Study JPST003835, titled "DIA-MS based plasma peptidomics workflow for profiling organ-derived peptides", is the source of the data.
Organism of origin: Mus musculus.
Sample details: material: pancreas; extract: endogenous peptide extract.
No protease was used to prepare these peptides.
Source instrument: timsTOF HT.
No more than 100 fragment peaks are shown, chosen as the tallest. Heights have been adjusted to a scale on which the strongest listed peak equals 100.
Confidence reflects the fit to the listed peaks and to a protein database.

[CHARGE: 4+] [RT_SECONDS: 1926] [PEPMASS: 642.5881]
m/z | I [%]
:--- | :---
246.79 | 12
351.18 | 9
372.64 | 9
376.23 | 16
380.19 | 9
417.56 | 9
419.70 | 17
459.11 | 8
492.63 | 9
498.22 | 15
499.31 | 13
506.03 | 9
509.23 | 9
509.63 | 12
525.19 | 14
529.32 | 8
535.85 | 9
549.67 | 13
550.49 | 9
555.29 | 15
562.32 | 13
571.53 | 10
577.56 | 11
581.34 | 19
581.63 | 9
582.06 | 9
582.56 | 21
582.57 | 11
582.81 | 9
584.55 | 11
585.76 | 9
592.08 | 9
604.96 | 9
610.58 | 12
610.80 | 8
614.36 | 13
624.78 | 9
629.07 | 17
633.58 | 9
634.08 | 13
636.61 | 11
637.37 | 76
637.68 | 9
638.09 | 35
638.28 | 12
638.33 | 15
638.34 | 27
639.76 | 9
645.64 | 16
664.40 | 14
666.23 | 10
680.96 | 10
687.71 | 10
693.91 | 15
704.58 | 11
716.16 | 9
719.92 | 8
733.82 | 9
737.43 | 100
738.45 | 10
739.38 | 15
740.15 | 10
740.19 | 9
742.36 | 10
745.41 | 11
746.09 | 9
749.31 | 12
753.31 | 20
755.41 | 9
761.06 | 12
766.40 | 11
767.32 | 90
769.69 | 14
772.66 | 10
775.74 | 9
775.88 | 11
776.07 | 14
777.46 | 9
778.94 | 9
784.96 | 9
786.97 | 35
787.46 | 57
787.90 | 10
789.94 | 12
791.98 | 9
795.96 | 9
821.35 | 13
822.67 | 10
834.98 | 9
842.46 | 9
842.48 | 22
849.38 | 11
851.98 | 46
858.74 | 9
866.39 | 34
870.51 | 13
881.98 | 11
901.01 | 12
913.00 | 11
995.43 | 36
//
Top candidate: ELHEEEVEVSLPRFKIEQKLD, probability 99%
Modifications: none; Calculated mass: 2566.3279 Da; Precursor mass error: -1.8 ppm; Explained intensity: 41%; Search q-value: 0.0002; Protein match: Serpin I2 (Serpini2, Q9JK88); Location: 277-297; Observed mass: 2566.323 Da
What each peak is: [(380.19, "b3"), (498.22, "b8²⁺"), (509.23, "b4"), (525.19, "int HEEE"), (529.32, "int PRFK"), (582.06, "y19⁴⁺"), (637.37, "y10²⁺"), (638.09, "precursor-H2O⁴⁺"), (638.28, "b5"), (638.33, "precursor-NH3⁴⁺"), (693.91, "y11²⁺"), (737.43, "y12²⁺"), (745.41, "y6"), (749.31, "b6-H2O"), (767.32, "b6"), (775.74, "y19³⁺"), (786.97, "y13²⁺"), (787.46, "y13²⁺ 13C"), (842.48, "y14-H2O²⁺"), (866.39, "b7"), (901.01, "y15²⁺"), (995.43, "b8")]